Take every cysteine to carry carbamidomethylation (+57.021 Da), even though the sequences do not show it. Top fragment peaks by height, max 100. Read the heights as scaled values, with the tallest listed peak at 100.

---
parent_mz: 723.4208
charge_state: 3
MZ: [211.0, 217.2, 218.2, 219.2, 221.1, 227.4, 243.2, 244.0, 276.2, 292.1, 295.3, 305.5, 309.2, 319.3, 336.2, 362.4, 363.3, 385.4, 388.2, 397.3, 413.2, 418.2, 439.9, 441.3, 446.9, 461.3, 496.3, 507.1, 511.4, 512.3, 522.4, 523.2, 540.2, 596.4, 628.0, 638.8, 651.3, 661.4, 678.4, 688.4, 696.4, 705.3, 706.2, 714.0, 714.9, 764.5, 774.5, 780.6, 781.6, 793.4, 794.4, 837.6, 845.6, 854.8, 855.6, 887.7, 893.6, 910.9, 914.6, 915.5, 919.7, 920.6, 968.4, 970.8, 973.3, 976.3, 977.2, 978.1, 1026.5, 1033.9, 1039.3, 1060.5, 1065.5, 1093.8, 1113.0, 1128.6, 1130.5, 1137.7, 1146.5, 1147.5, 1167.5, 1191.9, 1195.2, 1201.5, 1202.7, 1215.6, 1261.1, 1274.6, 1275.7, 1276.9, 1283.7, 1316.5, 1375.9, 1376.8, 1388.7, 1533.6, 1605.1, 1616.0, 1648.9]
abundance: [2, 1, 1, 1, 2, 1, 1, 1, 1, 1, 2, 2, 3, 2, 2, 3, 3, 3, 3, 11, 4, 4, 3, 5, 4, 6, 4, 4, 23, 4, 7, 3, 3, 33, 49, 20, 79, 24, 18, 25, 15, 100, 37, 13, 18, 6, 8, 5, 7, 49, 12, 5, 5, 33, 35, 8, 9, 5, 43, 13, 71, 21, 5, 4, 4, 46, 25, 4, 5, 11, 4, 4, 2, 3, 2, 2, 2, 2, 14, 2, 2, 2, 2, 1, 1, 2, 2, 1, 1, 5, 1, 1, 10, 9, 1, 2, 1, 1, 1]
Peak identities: 362.4: b3, 397.3: y7++, 446.9: y8++, 461.3: b4, 496.3: y4, 628.0: y12++, 638.8: b12++, 678.4: y6-H2O, 688.4: b13++, 696.4: y6, 793.4: y7, 794.4: y7 iso1, 845.6: y16-H2O++, 854.8: y16++, 914.6: b8, 915.5: b8 iso1, 1060.5: y10, 1276.9: b12, 1375.9: b13, 1376.8: b13 iso1
Top candidate: [+27.9949]-LYGVVLKLPPPAVPVTASYR
Confidence: 40%
Competing matches: anything else (60%)
Observed mass: 2167.241 Da

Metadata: Organism: Arabidopsis thaliana. The peptides result from digestion with trypsin. Acquired on LTQ Orbitrap Velos. MS2 resolution: low (0.5 m/z tolerance).